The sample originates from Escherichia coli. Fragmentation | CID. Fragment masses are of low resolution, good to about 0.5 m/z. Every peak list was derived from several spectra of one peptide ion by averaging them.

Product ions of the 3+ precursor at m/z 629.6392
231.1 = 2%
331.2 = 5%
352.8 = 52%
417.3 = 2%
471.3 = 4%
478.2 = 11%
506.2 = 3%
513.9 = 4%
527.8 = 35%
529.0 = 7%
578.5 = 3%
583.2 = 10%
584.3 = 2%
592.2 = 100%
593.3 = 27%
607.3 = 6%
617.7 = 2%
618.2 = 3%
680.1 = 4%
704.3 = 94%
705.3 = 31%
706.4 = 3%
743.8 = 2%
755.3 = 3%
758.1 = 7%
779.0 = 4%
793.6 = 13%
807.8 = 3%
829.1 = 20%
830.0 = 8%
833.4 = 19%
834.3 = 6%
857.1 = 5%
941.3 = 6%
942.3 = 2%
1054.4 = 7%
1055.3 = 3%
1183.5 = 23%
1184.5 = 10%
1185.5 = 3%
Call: DDAARPEWLEPEFGVR [almost certain, 99%]
Chemical formula: C84H123N23O27
Explained intensity: 82%
Cleavages seen: 12 of 15
From protein: DNA gyrase subunit A (gyrA, P0AES4)
Order not shown by the fragments: R5-E7
Annotated peaks:
- 592.2: b10++
- 704.3: y6
- 352.8: y6++
- 527.8: b9++
- 1183.5: b10
- 829.1: y14++
- 833.4: y7
- 793.6: y13++
- 478.2: y4
- 1184.5: b10 M+1
- 583.2: b10-H2O++
- 758.1: y12++
- 1054.4: b9
- 834.3: y7 M+1
- 607.3: y5
- 941.3: b8
- 857.1: b15++
- 331.2: y3
- 779.0: b13++
- 471.3: b8++
- 1055.3: b9 M+1
- 807.8: b14++
- 755.3: b7
- 417.3: y7++
- 231.1: b2
- 942.3: b8 M+1